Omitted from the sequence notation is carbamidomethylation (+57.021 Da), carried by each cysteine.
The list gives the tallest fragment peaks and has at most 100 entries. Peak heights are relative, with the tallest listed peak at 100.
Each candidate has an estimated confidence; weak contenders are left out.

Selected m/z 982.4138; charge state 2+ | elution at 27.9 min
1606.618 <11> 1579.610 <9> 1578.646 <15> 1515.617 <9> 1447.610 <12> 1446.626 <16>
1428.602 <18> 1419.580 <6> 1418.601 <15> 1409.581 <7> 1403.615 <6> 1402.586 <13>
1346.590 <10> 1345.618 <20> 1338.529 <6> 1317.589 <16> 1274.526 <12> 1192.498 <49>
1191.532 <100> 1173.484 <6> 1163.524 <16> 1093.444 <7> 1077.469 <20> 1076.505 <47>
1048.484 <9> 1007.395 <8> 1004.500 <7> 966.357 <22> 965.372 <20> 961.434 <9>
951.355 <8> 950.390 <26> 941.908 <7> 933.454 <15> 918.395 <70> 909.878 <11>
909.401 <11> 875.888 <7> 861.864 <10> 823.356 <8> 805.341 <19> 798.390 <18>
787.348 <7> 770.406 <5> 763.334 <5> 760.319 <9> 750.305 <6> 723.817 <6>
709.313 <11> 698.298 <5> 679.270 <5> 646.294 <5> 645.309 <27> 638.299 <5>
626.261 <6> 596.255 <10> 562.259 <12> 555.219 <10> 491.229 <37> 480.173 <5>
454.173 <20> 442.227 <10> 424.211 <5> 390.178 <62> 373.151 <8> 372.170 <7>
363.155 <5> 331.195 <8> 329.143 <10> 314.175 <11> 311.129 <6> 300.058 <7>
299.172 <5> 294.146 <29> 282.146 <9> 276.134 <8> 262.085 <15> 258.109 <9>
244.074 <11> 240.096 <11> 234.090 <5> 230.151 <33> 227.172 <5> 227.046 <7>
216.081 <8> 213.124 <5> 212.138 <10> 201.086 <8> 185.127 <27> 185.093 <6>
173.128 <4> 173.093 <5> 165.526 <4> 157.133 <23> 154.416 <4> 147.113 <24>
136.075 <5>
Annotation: 147.11 -> y1 +K, 294.15 -> y2 +M[Oxidation], 454.17 -> y3 +C, 555.22 -> y4 +T, 626.26 -> y5 +A, 185.13 -> b2 +LA, 314.18 -> b3 +E, 442.23 -> b4 +Q, 1076.51 -> b9, 1191.53 -> b10 +D, 596.26 -> b10 2+, 1338.53 -> b11 +M[Oxidation], 1409.58 -> b12 +A, 276.13 -> y2-H2O, 390.18 -> y3-CH4SO, 491.23 -> y4-CH4SO, 562.26 -> y5-CH4SO, 424.21 -> b4-H2O, 157.13 -> a2, 1163.52 -> a10, 329.14 -> internal AEQ, 136.08 -> imm Y
Sequence: LAEQAERYDDM[Oxidation]ATCM[Oxidation]K, firm, 99%
Modified residues: oxidation on M11 and oxidation on M15
Chemical formula: C78H126N22O31S3
Precursor mass error: +0.5 ppm
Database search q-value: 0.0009
Organism: Mus musculus
Neutral mass: 1962.813 Da
Order taken from the database: L1-A2, A5-D9

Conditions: This sample is of Mus musculus origin. Conditions of this sample: material: cerebral cortex; genotype: Cre control; sex: male; time: 3 months of age; extract: anti-14-3-3θ immunoprecipitation. The sample was digested using trypsin. Fragmentation: HCD; instrument: LTQ Orbitrap Velos.